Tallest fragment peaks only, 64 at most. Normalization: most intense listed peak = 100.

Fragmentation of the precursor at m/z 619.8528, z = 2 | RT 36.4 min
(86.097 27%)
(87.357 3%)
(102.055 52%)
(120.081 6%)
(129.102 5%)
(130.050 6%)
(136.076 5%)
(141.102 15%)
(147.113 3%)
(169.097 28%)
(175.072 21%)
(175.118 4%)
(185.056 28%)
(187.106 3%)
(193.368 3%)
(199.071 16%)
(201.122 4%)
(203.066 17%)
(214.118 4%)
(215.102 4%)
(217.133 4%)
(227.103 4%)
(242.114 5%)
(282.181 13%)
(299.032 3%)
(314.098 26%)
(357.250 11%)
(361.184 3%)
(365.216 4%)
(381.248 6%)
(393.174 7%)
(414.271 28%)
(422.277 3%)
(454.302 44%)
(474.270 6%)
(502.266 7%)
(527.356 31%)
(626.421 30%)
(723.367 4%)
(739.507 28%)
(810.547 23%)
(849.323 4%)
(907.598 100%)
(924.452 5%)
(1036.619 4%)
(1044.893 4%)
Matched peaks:
147.11	y1 +K
357.25	y3 +PL
414.27	y4 +G
527.36	y5 +L
626.42	y6 +V
739.51	y7 +L
810.55	y8 +A
907.60	y9 +P
454.30	y9(2+)
203.07	b2 +DS
129.10	y1-H2O
185.06	b2-H2O
314.10	b3-H2O
175.07	a2
141.10	internal-PA-CO
169.10	internal-PA
227.10	internal-EP
282.18	internal-PAL
381.25	internal-PALV
86.10	Imm-L/I
102.06	Imm-E
Best match: DSEPALVLGPLK
Reliability: 0.99
PTMs: none
Formula: C56H95N13O18
Theoretical neutral mass: 1237.6918 Da
Precursor error: -0.6 ppm
Intensity explained: 82%
Neutral mass: 1237.691 Da
Order not shown by the fragments: D1-S2, P10-L11

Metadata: The material is from Homo sapiens. Recorded for this sample: run type: fraction series; strain: Hep3B; material: cells; health: hepatocellular carcinoma; method: Q Exactive, data-dependent LC-MS/MS; fraction: fraction 4. Fragmentation mode: HCD.